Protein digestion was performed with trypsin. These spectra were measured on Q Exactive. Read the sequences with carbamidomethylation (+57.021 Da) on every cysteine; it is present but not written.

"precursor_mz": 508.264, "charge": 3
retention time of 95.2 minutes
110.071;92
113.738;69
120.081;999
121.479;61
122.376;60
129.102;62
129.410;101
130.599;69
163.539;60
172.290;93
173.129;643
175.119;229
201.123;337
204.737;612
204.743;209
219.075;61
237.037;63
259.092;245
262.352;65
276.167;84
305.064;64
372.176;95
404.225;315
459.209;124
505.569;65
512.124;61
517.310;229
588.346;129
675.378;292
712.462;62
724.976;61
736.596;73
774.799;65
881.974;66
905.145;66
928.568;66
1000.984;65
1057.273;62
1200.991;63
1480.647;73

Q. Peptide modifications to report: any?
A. No modification to report.

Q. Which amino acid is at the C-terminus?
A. Residue: arginine (R).

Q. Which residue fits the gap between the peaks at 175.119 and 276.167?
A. Observed difference: 101.048. Matching residue: threonine (T). Residue mass: 101.048.

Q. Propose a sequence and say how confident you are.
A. SLEEIFESAIQTR
How sure: 0.99

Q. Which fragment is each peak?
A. Imm-F (120.081) | a_2 (173.129) | b_2 (201.123) | y_3 (404.225) | y_6 (675.378) | int EE (259.092) | y_1 (175.119) | y_4 (517.310) | y_5 (588.346) | b_4 (459.209) | int LEE (372.176) | y_2 (276.167)